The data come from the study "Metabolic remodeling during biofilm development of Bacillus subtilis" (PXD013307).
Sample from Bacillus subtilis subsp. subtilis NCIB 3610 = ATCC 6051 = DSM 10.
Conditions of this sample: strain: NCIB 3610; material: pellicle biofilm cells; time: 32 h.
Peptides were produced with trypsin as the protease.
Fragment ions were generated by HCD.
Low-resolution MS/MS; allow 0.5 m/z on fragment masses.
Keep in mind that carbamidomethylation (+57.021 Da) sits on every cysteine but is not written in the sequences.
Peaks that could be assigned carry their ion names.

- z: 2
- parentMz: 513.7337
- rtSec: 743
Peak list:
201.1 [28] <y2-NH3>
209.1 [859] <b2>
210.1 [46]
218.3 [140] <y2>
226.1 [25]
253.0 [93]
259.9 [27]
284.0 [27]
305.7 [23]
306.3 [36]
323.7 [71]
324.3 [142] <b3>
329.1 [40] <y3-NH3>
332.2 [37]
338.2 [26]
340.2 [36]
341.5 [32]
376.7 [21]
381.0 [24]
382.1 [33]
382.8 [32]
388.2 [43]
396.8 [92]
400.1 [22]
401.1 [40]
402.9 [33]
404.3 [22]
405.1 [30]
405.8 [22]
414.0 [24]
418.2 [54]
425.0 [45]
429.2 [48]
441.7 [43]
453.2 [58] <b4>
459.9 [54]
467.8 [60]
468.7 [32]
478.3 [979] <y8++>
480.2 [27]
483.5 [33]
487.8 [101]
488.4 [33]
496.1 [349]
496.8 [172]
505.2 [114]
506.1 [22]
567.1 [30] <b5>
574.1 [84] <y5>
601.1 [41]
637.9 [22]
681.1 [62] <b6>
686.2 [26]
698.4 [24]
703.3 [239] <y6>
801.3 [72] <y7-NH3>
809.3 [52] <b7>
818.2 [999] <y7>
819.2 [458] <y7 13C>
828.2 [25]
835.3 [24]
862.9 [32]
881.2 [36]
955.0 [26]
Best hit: AHDENNQAK
Est. probability: 99%
Modifications: none
Elemental formula: C40H63N15O17
Monoisotopic mass: 1025.4526 Da
Precursor error: +0.2 ppm
Share of listed intensity explained: 64%
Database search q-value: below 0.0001
Measured neutral mass: 1025.453 Da